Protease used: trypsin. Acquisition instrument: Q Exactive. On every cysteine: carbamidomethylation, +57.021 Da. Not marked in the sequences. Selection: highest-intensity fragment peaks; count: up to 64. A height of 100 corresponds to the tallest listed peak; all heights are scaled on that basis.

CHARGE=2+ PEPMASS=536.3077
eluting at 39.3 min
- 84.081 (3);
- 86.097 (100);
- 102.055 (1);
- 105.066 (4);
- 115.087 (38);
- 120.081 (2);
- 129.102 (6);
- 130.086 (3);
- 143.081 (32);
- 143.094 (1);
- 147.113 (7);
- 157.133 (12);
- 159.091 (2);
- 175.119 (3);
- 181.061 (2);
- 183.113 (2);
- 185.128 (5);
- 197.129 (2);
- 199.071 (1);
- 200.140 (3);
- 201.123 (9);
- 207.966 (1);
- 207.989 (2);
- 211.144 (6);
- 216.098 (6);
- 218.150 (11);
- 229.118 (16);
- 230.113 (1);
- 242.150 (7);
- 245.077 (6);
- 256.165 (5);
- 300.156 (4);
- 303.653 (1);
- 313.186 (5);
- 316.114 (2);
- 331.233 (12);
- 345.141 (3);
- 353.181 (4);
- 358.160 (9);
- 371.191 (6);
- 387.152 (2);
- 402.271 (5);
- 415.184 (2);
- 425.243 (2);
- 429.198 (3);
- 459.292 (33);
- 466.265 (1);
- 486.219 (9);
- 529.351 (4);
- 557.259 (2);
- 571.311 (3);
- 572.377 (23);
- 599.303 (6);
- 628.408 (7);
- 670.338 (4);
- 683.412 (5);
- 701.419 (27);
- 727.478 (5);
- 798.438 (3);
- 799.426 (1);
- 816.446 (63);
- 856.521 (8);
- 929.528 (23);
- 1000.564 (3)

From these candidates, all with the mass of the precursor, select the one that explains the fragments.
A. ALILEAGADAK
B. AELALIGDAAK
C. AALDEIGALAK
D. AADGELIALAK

AALDEIGALAK (C). Matches among the b and y ions: 4 for A, 3 for B, 14 for C and 9 for D.

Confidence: 0.99
Fragment ions: 86.097 = imm L/I | 816.446 = y8 | 115.087 = a2 | 459.292 = y5 | 143.081 = b2 | 701.419 = y7 | 929.528 = y9 | 572.377 = y6 | 229.118 = int LD | 157.133 = int AL-CO | 331.233 = y3 | 218.150 = y2 | 358.160 = int LDE | 201.123 = y2-NH3 | 147.113 = y1 | 242.150 = int IGA | 371.191 = b4 | 129.102 = y1-H2O | 245.077 = int DE | 256.165 = b3 | 313.186 = int GALA | 185.128 = int AL | 683.412 = y7-H2O | 402.271 = y4 | 670.338 = b7 | 353.181 = b4-H2O | 300.156 = int ALD | 84.081 = imm K-NH3 | 1000.564 = y10 | 429.198 = int ALDE | 130.086 = y1-NH3 | 798.438 = y8-H2O | 200.140 = y2-H2O | 415.184 = int DEIG | 799.426 = y8-NH3 | 102.055 = imm E